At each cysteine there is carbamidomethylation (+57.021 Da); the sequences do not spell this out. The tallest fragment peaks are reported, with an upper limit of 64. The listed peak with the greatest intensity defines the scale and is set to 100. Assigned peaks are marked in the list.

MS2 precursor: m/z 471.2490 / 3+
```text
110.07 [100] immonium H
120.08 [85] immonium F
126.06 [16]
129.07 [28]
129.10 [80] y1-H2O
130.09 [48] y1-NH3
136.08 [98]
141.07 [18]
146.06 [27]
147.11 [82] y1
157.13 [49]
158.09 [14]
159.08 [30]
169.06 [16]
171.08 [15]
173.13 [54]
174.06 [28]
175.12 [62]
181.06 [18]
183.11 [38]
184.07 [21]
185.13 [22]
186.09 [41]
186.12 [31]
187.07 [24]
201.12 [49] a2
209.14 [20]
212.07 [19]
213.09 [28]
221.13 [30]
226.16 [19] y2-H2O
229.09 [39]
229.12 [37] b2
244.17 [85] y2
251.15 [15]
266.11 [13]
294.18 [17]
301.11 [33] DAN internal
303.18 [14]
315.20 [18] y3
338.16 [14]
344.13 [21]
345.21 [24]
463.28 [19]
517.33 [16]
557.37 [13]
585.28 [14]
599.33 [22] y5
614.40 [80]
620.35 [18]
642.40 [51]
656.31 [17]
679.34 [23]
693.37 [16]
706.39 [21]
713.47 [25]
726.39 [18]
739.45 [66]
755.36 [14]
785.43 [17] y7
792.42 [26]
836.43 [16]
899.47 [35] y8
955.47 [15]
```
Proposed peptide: LDANVNSVHFAPK (confident, 99%)
Precursor mass error: -0.3 ppm
Share of listed intensity explained: 34%
Measured neutral mass: 1410.725 Da
Residues whose order the peaks leave open: L1-D2, A3-V5, S7-V8, H9-F10

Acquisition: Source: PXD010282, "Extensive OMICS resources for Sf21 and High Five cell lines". Species in the dataset: Spodoptera frugiperda and Trichoplusia ni. Experimental condition: strain: Sf21; material: cells; extract: tryptic peptides, high pH reversed-phase prefractionated; method: MaxQuant Andromeda peak list, HCD FTMS. The proteins were cleaved with trypsin. Multiply charged fragments may be listed at their singly charged m/z, since the data were charge-deconvoluted.